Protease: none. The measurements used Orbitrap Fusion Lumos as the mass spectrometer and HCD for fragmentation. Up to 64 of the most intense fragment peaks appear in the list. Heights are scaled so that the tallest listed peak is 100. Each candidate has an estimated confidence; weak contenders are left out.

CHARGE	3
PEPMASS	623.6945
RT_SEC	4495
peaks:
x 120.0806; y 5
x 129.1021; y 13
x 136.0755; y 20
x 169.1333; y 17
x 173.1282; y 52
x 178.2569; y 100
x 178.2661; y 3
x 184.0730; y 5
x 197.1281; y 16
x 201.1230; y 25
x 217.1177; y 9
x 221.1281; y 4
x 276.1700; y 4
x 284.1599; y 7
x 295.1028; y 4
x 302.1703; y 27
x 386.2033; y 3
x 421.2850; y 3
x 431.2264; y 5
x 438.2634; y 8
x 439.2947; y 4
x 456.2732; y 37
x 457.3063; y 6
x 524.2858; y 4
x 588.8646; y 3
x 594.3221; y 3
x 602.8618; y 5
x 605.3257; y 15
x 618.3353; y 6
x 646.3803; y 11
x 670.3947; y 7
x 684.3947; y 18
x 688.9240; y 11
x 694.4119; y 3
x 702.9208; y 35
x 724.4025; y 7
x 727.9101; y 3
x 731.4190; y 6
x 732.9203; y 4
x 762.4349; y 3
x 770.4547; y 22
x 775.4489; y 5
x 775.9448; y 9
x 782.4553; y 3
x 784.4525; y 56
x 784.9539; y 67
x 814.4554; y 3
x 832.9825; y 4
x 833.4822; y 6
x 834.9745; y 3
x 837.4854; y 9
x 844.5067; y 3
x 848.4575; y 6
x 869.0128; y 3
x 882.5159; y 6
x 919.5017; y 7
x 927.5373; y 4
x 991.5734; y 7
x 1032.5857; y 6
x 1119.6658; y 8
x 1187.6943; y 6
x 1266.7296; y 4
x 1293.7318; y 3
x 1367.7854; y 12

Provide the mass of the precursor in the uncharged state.
In daltons, 1868.062, from (m/z − 1.00728) × 3.

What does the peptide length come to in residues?
Number of residues: 16.

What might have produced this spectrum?
TVTFKFILANRLYPVS
Certainty: 99%

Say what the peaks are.
120.0806 -> Imm-F; 136.0755 -> Imm-Y; 173.1282 -> a2; 201.1230 -> b2; 284.1599 -> b3-H2O; 302.1703 -> b3; 431.2264 -> b4-H2O; 524.2858 -> int(TFKF); 646.3803 -> b11^2; 694.4119 -> b12-NH3^2; 702.9208 -> b12^2; 724.4025 -> b6; 775.4489 -> b13-H2O^2; 775.9448 -> b13-NH3^2; 784.4525 -> b13^2; 784.9539 -> b13^2 iso1; 832.9825 -> b14^2; 833.4822 -> b14^2 iso1; 834.9745 -> y14^2; 837.4854 -> b7; 848.4575 -> y7; 882.5159 -> b15^2; 919.5017 -> y8; 1032.5857 -> y9

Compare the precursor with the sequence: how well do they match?
By calculation the m/z is 623.6926, which means an error of +3.0 ppm.

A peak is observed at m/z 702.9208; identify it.
m/z 702.9208 is b12^2: the first 12 residues (TVTFKFILANRL), charge 2+.

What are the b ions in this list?
b2, b3, b6, b7, b11, b12, b13, b14 and b15.